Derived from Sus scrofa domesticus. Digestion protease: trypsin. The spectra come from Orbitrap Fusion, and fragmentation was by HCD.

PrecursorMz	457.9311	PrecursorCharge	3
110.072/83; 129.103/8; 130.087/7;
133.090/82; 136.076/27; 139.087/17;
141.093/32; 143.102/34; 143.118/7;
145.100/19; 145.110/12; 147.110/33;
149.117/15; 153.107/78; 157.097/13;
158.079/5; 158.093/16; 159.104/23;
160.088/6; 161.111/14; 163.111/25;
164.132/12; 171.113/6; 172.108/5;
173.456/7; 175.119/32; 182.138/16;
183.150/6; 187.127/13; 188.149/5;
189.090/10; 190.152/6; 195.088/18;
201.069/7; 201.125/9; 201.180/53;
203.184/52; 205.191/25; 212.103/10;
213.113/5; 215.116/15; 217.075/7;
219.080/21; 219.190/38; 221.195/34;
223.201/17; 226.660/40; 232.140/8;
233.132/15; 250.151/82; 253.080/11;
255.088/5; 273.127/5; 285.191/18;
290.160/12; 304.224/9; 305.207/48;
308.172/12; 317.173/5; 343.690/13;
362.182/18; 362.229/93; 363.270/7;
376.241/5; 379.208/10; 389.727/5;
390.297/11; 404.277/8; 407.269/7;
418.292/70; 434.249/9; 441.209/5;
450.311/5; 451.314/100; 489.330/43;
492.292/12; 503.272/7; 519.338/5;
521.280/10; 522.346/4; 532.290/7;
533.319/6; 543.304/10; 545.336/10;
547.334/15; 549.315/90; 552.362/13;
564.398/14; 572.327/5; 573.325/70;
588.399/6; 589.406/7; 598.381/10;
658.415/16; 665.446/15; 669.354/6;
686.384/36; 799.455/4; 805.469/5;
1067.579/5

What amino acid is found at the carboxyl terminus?
Arginine, R.

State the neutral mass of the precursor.
That works out to 1370.771 Da: (m/z − 1.00728) × 3.

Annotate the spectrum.
110.07 imm H, 158.09 y1-NH3, 175.12 y1, 215.12 y2-NH3, 232.14 y2, 308.17 internal LHG, 343.69 y6++, 362.18 y3-NH3, 362.23 b1, 379.21 y3, 492.29 y4, 532.29 y5-NH3, 545.34 a3, 549.32 y5, 573.33 b3, 669.35 y6-NH3, 799.46 y7, 805.47 b5-H2O

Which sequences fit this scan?
1. (itraq8)-GPNLHGLFGR | secure

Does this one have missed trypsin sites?
No missed cleavages.

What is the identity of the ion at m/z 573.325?
The peak at m/z 573.325 is assigned to b3, which represents the first 3 residues (GPN), charge 1+.

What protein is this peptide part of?
Cytochrome c (CYCS, P62895), residues 30 to 39 (not unique: other genes encoding it, 3).